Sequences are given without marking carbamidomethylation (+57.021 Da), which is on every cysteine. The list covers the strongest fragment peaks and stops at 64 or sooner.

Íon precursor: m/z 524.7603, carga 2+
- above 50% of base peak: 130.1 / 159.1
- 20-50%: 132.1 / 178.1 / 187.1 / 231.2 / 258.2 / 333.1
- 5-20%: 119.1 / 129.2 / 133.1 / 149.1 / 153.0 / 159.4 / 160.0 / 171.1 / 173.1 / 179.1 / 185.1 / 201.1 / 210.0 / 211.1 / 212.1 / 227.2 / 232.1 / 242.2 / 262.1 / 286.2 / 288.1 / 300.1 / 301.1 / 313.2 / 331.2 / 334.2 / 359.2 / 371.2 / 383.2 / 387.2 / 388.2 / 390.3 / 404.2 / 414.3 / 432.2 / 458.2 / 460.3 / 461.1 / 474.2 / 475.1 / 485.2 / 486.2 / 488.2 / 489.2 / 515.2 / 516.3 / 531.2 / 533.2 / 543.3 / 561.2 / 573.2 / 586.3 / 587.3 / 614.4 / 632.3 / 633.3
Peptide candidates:
* TCAVEAWVL, probability 0.99
Formula: C47H73N11O14S; Calculated mass: 1047.5059 Da; Error: +0.1 ppm; Share of listed intensity explained: 35%; Backbone bonds with an ion: 7 of 8; Observed mass: 1047.506 Da; Residues the ladder does not order: T1-C2
Peak labels: y1+ = 132.1, Imm-W = 159.1, y2+ = 231.2, b2+ = 262.1, b3+ = 333.1, a4+ = 404.2, b4-H2O+ = 414.3, b4+ = 432.2, y4+ = 488.2, b5-H2O+ = 543.3, b5+ = 561.2, b6+ = 632.3

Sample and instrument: enzyme=trypsin. Fragmentation was done with HCD. Fragment m/z values are accurate only to about 0.5.